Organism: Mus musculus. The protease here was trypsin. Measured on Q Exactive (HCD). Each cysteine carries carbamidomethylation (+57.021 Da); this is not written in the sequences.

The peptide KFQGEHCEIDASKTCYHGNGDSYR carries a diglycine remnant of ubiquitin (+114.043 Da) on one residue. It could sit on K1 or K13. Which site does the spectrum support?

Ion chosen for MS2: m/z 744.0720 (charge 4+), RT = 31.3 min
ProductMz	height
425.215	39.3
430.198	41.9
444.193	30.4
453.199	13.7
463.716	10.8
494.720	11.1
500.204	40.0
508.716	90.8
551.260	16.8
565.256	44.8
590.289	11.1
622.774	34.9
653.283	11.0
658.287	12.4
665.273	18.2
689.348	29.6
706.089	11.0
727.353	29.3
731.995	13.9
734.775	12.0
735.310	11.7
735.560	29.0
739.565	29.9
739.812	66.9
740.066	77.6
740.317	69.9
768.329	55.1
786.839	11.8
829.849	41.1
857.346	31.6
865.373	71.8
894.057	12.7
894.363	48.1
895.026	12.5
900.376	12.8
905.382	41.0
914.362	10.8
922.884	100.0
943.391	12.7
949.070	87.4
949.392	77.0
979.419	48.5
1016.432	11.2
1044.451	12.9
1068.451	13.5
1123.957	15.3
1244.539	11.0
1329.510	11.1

The evidence from b8^2 at 508.716, y15^2 at 922.884 and y23^3 at 949.070 fits K13 and not K1. The residue carrying it is K13: KFQGEHCEIDASK[+114.0429]TCYHGNGDSYR.

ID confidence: secure
Peaks accounted for: y3 (425.215); b7^2 (444.193); y8^2 (453.199); b8-17^2 (500.204); b8^2 (508.716); b9^2 (565.256); b5 (590.289); b10^2 (622.774); y16^3 (653.283); b11^2 (658.287); y11^2 (665.273); b6 (727.353); parent-18^4 (739.565); parent-17^4 (739.812); parent-17^4+i (740.066); parent-17^4+2i (740.317); y7 (768.329); y13^2 (829.849); y21^3 (857.346); y14^2 (865.373); y8 (905.382); y15-17^2 (914.362); y15^2 (922.884); y23^3 (949.070); y16^2 (979.419); b8 (1016.432); y9 (1068.451); y18^2 (1123.957); b10 (1244.539); y11 (1329.510)